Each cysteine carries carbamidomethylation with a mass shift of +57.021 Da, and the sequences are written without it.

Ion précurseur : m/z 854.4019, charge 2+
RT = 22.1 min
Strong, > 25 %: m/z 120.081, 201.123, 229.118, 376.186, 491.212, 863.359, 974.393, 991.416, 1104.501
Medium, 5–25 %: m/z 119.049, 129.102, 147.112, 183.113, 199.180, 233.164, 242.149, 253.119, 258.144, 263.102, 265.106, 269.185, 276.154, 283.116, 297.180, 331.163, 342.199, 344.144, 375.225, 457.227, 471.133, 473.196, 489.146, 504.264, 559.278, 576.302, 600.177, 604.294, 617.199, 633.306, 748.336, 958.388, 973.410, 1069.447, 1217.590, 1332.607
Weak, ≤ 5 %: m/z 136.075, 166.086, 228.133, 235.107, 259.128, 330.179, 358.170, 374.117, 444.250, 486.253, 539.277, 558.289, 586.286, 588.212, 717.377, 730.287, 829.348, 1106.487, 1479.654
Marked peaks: {"147.112": "y_1 +K", "276.154": "y_2 +E", "375.225": "y_3 +V", "504.264": "y_4 +E", "633.306": "y_5 +E", "748.336": "y_6 +D", "863.359": "y_7 +D", "991.416": "y_8 +Q", "1104.501": "y_9 +L", "1217.590": "y_10 +L", "1332.607": "y_11 +D", "229.118": "b_2 +N(deam)L", "376.186": "b_3 +F", "491.212": "b_4 +D", "604.294": "b_5 +L", "717.377": "b_6 +L", "129.102": "y_1-H2O", "258.144": "y_2-H2O", "259.128": "y_2-NH3", "486.253": "y_4-H2O", "973.410": "y_8-H2O", "974.393": "y_8-NH3", "586.286": "b_5-H2O", "201.123": "a_2", "576.302": "a_5", "235.107": "int FD-CO", "242.149": "int LQ", "263.102": "int FD", "342.199": "int DLL", "374.117": "int DEE", "489.146": "int DDEE", "120.081": "imm(F)"}
Match: N(deam)LFDLLQDDEEVEK
Posterior probability: 99%
Formula: C74H114N16O30; Calculated mass: 1706.7887 Da; Explained intensity: 78%; Source protein: Uncharacterized protein DDB_G0288133 (DDB_G0288133, Q54JD4); Residues: 6-19; Observed mass: 1706.789 Da

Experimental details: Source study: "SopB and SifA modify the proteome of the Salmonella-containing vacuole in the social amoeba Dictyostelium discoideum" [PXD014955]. Organisms in this study: Dictyostelium discoideum and Salmonella enterica subsp. enterica serovar Typhimurium str. 14028S. Sample conditions: fraction: gel slice 7. The peptides come from proteins digested with trypsin. The instrument was Q Exactive, and the fragmentation method was HCD.